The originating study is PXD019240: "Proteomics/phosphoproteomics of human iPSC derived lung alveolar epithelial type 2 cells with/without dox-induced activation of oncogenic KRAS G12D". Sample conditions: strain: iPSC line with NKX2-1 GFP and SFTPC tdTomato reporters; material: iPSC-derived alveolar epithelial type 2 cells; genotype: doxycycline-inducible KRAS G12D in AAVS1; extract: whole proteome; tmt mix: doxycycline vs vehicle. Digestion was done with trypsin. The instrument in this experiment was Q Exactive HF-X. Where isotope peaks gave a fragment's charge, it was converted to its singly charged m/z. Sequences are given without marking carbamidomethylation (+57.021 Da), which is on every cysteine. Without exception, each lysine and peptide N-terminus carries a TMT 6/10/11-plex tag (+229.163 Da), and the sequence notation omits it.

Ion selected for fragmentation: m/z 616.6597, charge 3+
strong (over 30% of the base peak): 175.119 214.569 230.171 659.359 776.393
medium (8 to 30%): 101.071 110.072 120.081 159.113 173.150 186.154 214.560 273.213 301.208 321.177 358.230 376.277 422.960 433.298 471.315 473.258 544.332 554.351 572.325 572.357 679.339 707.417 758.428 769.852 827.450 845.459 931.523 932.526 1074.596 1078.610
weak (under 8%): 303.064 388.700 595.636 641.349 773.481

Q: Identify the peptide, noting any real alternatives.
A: ENVSVSVQPGSSSVSR 99%

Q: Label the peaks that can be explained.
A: 101.071 [Imm-Q], 175.119 [y_1], 230.171 [whole tag], 388.700 [y_8²⁺], 473.258 [b_2], 544.332 [a_3], 572.325 [b_3], 641.349 [b_4-H2O], 659.359 [b_4], 679.339 [y_7], 758.428 [b_5], 776.393 [y_8], 827.450 [b_6-H2O], 845.459 [b_6]

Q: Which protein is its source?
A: Capping protein-inhibiting regulator of actin dynamics (CRACD, Q6ZU35), residues 1125 to 1140.

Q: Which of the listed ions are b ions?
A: b2, b3, b4, b5 and b6.

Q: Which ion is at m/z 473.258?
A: The ion b_2 accounts for m/z 473.258: the first 2 residues (EN), charge 1+.